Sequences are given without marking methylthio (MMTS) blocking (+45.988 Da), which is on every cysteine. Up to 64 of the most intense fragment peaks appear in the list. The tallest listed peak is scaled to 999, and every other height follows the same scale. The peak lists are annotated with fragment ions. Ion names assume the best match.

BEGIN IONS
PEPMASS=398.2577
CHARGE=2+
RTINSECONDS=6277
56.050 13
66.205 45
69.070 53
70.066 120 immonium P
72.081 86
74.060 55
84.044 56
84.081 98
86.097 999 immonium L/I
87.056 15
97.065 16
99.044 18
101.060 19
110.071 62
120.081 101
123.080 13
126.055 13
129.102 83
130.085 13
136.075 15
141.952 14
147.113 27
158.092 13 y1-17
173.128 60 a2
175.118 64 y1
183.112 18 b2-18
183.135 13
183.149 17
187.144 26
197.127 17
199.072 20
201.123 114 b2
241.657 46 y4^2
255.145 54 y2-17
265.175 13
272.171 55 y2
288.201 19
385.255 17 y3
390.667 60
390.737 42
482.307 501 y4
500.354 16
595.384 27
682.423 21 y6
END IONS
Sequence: LSIPLPR
ID confidence: almost certain
Formula: C37H66N10O9
Monoisotopic mass: 794.5014 Da
Precursor mass error: -0.7 ppm
Explained intensity: 66%
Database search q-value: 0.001
From protein: Protein interacting with Hsp90 1 (PIH1, P38768)
Precursor neutral mass: 794.501 Da
Order not fixed by the main ion series: none

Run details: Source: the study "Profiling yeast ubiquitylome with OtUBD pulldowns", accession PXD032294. The origin of the sample is Saccharomyces cerevisiae. Protease: trypsin. Spectra were acquired on Q Exactive.